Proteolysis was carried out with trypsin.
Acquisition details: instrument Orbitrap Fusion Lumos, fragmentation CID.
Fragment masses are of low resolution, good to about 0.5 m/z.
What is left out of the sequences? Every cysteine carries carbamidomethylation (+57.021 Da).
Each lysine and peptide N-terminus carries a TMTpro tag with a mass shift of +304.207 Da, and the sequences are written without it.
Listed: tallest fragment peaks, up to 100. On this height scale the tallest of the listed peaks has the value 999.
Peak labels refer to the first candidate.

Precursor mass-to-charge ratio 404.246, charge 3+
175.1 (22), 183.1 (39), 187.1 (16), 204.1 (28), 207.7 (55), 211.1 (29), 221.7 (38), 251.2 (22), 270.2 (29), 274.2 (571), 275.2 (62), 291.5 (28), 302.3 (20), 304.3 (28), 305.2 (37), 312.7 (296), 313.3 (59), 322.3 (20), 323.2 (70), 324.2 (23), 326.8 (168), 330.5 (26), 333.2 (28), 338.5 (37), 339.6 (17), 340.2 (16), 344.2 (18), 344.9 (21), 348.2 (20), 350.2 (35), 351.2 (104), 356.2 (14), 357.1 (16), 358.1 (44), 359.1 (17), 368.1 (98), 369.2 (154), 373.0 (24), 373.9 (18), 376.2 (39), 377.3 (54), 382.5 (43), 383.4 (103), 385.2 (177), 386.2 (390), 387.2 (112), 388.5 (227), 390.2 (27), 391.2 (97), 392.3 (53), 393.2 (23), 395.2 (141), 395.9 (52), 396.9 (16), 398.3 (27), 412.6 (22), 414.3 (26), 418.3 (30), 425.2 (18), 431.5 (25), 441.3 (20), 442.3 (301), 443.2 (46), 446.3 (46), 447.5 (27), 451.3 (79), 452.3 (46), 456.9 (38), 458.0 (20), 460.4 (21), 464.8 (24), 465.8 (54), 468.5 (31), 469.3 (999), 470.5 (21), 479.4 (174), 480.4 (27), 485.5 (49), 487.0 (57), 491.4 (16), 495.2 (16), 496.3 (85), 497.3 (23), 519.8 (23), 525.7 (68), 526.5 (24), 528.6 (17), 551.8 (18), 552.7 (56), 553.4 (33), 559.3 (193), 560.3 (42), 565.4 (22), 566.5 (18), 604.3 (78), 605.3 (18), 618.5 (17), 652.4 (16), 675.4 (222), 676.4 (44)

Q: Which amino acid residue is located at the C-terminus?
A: Arginine (R)

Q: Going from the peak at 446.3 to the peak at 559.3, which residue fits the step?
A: The two peaks differ by 113.0; this matches leucine or isoleucine (L/I), residue mass 113.1.

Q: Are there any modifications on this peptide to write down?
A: No, nothing to report.

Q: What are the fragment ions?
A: y1 = 175.1, y2 = 274.2, y4 = 446.3, y5 = 559.3, y7^2 = 385.2, b1 = 442.3, b3^2 = 326.8, b4^2 = 383.4, b6^2 = 469.3, b1 isotope = 443.2, y5 isotope = 560.3

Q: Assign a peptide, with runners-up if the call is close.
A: HPIIGDVR (0.90)